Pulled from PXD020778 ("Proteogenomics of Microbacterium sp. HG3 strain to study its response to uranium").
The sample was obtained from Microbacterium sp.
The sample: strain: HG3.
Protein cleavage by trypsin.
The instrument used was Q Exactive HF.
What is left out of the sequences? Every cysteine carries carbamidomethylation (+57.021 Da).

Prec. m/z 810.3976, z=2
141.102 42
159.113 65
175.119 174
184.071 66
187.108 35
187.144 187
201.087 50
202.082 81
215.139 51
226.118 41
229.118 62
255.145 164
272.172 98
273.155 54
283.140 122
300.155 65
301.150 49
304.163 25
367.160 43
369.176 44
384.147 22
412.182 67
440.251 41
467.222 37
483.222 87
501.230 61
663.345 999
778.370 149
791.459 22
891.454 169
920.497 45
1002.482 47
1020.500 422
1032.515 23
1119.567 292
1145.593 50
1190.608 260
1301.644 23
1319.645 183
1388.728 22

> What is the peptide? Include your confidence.
GGSVEAVELDPVYER
Probability: 0.99

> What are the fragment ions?
175.12 (y1) | 304.16 (y2) | 467.22 (y3) | 663.35 (y5) | 778.37 (y6) | 891.45 (y7) | 1020.50 (y8) | 1119.57 (y9) | 1190.61 (y10) | 1319.65 (y11) | 202.08 (b3) | 301.15 (b4) | 501.23 (b6) | 1002.48 (y8-H2O) | 1301.64 (y11-H2O) | 184.07 (b3-H2O) | 283.14 (b4-H2O) | 412.18 (b5-H2O) | 483.22 (b6-H2O) | 273.16 (a4) | 159.11 (internal-SV-CO) | 187.11 (internal-SV) | 201.09 (internal-EA) | 229.12 (internal-VE) | 300.16 (internal-VEA)

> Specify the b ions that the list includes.
b3, b4 and b6.